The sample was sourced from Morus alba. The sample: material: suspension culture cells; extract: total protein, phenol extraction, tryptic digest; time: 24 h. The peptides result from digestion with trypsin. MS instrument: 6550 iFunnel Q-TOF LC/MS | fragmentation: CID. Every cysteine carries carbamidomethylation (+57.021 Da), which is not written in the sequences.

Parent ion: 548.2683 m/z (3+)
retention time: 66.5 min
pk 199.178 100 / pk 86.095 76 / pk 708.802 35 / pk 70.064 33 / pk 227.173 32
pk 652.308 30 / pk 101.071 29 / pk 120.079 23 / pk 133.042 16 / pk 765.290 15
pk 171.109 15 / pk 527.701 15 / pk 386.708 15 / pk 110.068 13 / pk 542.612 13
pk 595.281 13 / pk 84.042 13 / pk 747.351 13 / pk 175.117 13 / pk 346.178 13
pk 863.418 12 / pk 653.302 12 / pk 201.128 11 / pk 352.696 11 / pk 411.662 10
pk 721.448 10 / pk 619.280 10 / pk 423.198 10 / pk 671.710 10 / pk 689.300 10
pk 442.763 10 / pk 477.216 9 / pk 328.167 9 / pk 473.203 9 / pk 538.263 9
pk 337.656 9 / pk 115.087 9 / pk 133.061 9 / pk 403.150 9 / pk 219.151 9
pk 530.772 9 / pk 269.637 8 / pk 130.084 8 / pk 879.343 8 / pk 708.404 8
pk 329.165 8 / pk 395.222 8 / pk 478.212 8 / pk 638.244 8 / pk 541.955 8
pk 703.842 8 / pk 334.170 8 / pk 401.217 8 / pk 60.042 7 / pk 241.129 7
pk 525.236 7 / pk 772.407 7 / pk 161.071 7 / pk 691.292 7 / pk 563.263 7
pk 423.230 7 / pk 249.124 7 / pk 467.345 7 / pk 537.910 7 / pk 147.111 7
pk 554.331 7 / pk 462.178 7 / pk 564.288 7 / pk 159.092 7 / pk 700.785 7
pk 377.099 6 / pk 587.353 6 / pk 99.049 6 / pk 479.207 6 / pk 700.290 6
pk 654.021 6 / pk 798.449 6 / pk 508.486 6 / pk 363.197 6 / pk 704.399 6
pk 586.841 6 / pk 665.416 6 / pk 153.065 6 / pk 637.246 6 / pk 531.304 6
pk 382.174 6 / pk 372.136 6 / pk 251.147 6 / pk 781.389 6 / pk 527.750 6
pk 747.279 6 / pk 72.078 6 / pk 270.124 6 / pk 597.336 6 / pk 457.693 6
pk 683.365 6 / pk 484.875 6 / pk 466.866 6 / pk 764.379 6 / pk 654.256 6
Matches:
- IIPTFMCQGGDFTR (probable, 90%)
Modified residues: only the fixed ones; Precursor mass error: +11.4 ppm; Matched intensity: 44%; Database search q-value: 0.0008; From protein: Peptidyl-prolyl cis-trans isomerase (L484_024532, W9RQR8); Residues: 64-77; Neutral mass: 1641.783 Da; Residues the ladder does not order: P3-C7, F12-T13
Fragment assignments: 175.117 is y1, 423.230 is y3, 538.263 is y4, 269.637 is y4 2+, 595.281 is y5, 652.308 is y6, 708.802 is y12 2+, 227.173 is b2, 863.418 is b7, 382.174 is y7-NH3 2+, 462.178 is y8-NH3 2+, 527.701 is y9-NH3 2+, 700.290 is y12-NH3 2+, 554.331 is b5-H2O, 199.178 is a2, 477.216 is int. PTFM, 637.246 is int. PTFMC, 70.064 is P immonium, 86.095 is L/I immonium, 101.071 is Q immonium, 120.079 is F immonium, 133.042 is C(cam) immonium, 700.785 is y12-NH3 2+ iso1